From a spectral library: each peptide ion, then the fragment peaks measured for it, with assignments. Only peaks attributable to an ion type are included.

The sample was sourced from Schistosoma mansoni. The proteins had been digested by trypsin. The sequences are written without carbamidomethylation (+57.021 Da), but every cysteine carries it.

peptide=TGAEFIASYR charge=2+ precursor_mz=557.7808
1013.506, 3 y9
956.486, 4 y8
885.443, 11 y7
867.432, 3 y7-H2O
756.403, 24 y6
609.334, 19 y5
496.250, 23 y4
479.225, 3 y4-NH3
425.215, 5 y3
408.188, 2 y3-NH3
405.177, 1 internal GAEF
359.156, 4 b4
348.155, 2 internal AEF
341.144, 2 b4-H2O
338.181, 2 y2
321.155, 4 y2-NH3
277.116, 3 internal EF
261.157, 4 internal FI
258.108, 4 internal GAE
251.102, 3 internal SY
249.122, 6 internal EF-CO
233.164, 4 internal FI-CO
230.113, 12 b3
201.086, 6 internal AE
175.119, 20 y1
173.092, 4 internal AE-CO
159.076, 32 b2
136.076, 30 immonium Y
131.081, 7 a2
120.081, 32 immonium F
102.055, 7 immonium E
86.097, 100 immonium L/I
84.045, 10 immonium E-H2O
Confidence: 99%

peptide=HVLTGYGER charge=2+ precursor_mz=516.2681
894.460, 18 y8
795.399, 43 y7
682.313, 12 y6
581.266, 4 y5
564.242, 2 y5-NH3
507.220, 2 y4-NH3
344.154, 3 y3-NH3
332.208, 10 b3-H2O
287.134, 2 y2-NH3
237.134, 22 b2
215.139, 3 internal LT
209.139, 56 a2
197.128, 6 internal LT-H2O
175.119, 37 y1
158.092, 14 y1-NH3
136.075, 20 immonium Y
112.087, 7 immonium R-NH3
110.071, 100 immonium H
102.055, 6 immonium E
86.097, 83 immonium L/I
84.045, 9 immonium E-H2O
74.060, 6 immonium T
72.079, 15 immonium V
Confidence: 99%

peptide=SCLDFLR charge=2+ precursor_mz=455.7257
663.382, 10 y5
550.294, 8 y4
435.270, 9 y3
376.187, 2 internal LDF
288.203, 3 y2
271.176, 4 y2-NH3
248.070, 4 b2
220.075, 2 a2
175.119, 20 y1
158.092, 4 y1-NH3
133.043, 3 immonium C(cam)
120.081, 40 immonium F
112.087, 4 immonium R-NH3
88.039, 3 immonium D
86.097, 100 immonium L/I
Confidence: 99%

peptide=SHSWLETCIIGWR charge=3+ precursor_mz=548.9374
905.469, 10 y7
841.389, 2 b7
823.370, 8 b7-H2O
804.420, 13 y6
740.332, 17 b6
722.321, 3 b6-H2O
644.387, 41 y5
611.292, 22 b5
593.283, 7 b5-H2O
583.296, 15 a5
531.302, 100 y4
514.275, 8 y4-NH3
498.207, 15 b4
480.197, 13 b4-H2O
470.215, 6 a4
418.219, 65 y3
401.190, 11 y3-NH3
361.197, 6 y2
344.172, 7 y2-NH3
312.129, 16 b3
294.118, 10 b3-H2O
225.098, 35 b2
175.119, 47 y1
133.043, 13 immonium C(cam)
Confidence: 99%

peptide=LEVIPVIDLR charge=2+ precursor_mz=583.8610
924.579, 4 y8
825.515, 3 y7
712.438, 32 y6
695.405, 2 y6-NH3
516.315, 2 y4
425.238, 4 internal PVID
342.202, 8 b3
310.212, 1 internal VIP
288.202, 24 y2
271.175, 2 y2-NH3
243.133, 39 b2
229.118, 5 internal EV
225.123, 3 b2-H2O
215.139, 19 a2
201.123, 10 internal EV-CO
197.128, 8 internal PV
175.119, 19 y1
102.055, 7 immonium E
88.040, 3 immonium D
86.097, 100 immonium L/I
84.045, 9 immonium E-H2O
Confidence: 99%

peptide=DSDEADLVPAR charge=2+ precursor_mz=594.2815
870.464, 3 y8
741.423, 8 y7
670.389, 8 y6
555.362, 9 y5
442.276, 5 y4
343.209, 12 y3
326.181, 5 y3-NH3
316.115, 2 internal DEA
300.085, 2 b3-H2O
185.055, 5 b2-H2O
175.119, 26 y1
112.087, 4 immonium R-NH3
102.055, 10 immonium E
88.040, 6 a1
86.097, 100 immonium L/I
84.045, 18 immonium E-H2O
Confidence: 99%